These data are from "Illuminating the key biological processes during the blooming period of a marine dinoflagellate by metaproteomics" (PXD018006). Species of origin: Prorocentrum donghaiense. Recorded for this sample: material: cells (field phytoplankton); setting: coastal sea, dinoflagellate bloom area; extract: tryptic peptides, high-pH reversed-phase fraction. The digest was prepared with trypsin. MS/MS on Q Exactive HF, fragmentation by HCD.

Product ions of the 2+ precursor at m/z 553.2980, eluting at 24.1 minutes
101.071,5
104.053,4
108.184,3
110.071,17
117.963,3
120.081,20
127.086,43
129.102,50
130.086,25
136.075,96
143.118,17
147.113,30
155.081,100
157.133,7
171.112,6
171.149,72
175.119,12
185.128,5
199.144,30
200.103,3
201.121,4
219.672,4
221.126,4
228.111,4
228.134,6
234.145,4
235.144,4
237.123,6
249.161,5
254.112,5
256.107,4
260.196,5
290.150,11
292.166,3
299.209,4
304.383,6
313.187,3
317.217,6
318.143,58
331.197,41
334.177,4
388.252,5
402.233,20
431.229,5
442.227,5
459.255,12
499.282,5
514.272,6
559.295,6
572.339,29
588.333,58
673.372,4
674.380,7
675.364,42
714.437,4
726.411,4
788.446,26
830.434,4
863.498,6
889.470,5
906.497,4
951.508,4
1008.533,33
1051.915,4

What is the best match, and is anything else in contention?
PGYLSPSSGLK
Posterior probability: 99%

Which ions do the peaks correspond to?
147.113	y1
260.196	y2
317.217	y3
588.333	y6
675.364	y7
788.446	y8
951.508	y9
1008.533	y10
155.081	b2
318.143	b3
431.229	b4
129.102	y1-H2O
130.086	y1-NH3
299.209	y3-H2O
127.086	a2
290.150	a3
143.118	internal-GL-CO
171.112	internal-GL
201.121	internal-LS
334.177	internal-GYL
442.227	internal-PSSGL
136.075	Y immonium